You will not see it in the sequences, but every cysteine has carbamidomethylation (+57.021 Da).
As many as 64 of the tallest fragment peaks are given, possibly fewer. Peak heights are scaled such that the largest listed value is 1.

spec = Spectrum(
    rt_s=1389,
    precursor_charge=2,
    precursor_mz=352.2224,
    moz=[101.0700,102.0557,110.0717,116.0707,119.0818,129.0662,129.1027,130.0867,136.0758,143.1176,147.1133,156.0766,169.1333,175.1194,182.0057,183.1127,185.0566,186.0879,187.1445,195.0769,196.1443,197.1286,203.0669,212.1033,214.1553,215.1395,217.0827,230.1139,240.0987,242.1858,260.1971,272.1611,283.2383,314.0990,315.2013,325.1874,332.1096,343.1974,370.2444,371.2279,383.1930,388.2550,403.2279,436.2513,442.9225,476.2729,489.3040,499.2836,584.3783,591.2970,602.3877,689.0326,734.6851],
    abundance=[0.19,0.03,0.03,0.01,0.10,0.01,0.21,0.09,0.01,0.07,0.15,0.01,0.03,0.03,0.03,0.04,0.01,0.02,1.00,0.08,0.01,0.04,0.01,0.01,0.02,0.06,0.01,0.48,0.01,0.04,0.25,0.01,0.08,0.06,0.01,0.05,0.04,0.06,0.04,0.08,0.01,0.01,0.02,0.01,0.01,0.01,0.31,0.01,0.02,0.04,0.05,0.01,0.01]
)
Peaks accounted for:
mz,ion
101.0700,internal GA-CO
129.0662,internal GA
129.1027,y1-H2O
130.0867,y1-NH3
147.1133,y1
187.1445,a2
197.1286,b2-H2O
212.1033,internal GAT-H2O
215.1395,b2
230.1139,internal GAT
242.1858,y2-H2O
260.1971,y2
272.1611,b3
315.2013,a4
325.1874,b4-H2O
343.1974,b4
489.3040,y5
584.3783,y6-H2O
602.3877,y6
Call: TLGATIK, probability 45% / TIGATIK, probability 45% / TLTLAGK, probability 5%

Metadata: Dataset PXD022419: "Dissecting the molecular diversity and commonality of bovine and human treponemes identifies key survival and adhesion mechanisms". Digestion: trypsin. Run on Q Exactive.